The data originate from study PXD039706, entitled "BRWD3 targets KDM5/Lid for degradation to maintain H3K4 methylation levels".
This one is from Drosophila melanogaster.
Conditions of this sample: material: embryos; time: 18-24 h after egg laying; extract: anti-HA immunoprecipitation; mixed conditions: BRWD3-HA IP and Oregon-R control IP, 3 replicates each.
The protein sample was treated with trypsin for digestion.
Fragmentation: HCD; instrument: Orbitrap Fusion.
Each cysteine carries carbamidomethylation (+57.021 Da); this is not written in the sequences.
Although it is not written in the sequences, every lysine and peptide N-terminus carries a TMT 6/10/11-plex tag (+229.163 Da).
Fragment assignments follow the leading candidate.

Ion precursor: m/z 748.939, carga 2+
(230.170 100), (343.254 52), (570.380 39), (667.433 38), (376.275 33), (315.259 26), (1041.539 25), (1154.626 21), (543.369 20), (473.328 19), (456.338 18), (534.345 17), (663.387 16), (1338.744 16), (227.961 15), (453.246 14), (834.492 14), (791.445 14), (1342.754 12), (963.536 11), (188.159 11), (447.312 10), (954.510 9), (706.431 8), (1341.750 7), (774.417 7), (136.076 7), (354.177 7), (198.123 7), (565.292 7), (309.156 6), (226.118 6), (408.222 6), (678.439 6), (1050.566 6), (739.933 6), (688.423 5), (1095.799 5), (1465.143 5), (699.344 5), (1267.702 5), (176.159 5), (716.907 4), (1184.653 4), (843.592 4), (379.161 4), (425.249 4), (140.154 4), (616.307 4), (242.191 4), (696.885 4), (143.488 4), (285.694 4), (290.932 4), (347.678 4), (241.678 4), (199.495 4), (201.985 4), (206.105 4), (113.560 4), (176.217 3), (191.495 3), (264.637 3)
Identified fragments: {"376.275": "y1", "447.312": "y2", "534.345": "y3", "663.387": "y4", "791.445": "y5", "954.510": "y6", "1041.539": "y7", "1154.626": "y8", "343.254": "b1", "456.338": "b2", "543.369": "b3", "706.431": "b4", "834.492": "b5", "963.536": "b6", "1050.566": "b7", "774.417": "y5-NH3", "688.423": "b4-H2O", "315.259": "a1", "678.439": "a4", "739.933": "prec-H2O++", "379.161": "int. SYQ", "136.076": "imm(Y)", "230.170": "cleaved tag"}
Ranking:
#1 IISYQESAK, very high, 99%
Calculated mass: 1495.8652 Da; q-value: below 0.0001; Precursor neutral mass: 1495.863 Da